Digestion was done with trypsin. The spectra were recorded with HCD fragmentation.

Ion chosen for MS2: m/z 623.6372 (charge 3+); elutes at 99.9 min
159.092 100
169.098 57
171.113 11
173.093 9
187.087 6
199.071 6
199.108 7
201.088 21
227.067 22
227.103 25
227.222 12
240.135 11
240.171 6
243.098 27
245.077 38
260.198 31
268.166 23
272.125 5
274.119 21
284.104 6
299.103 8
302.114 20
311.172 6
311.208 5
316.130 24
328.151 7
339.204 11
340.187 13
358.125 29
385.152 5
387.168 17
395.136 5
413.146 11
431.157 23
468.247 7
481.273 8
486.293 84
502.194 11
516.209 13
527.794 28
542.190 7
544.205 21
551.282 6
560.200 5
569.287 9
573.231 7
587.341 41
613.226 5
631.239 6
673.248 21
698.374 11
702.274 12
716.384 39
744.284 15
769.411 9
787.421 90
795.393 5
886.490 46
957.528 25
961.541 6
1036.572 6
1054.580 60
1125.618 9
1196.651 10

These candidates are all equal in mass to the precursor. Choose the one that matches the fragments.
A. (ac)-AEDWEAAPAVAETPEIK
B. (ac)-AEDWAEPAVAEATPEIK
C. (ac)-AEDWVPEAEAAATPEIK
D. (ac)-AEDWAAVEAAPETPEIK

Answer: A
Matched b and y ions per candidate: 16 for A, 10 for B, 6 for C and 7 for D.

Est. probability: 99%
Annotated peaks: 159.092 immonium W | 787.421 y7 | 486.293 y4 | 1054.580 y10 | 169.098 AP internal | 886.490 y8 | 587.341 y5 | 716.384 y6 | 245.077 ED internal | 260.198 y2 | 358.125 b3 | 527.794 y10^2 | 243.098 b2 | 957.528 y9 | 227.103 PE internal | 316.130 WE internal | 431.157 EDW internal | 268.166 PAV internal | 227.067 ED-H2O internal | 544.205 b4 | 201.088 EA internal | 673.248 b5 | 274.119 DW-CO internal | 302.114 DW internal | 387.168 WEA internal | 744.284 b6 | 516.209 a4 | 340.187 PEI internal | 240.135 AAP internal | 339.204 APAV internal | 698.374 y6-H2O | 502.194 DWEA internal | 413.146 EDW-H2O internal | 171.113 AV internal | 1196.651 y12 | 1125.618 y11 | 173.093 EA-CO internal | 769.411 y7-H2O | 328.151 ETP internal | 199.108 TP internal | 468.247 PAVAE internal | 1036.572 y10-H2O | 311.172 AAPA internal | 272.125 EAA internal | 560.200 EDWE internal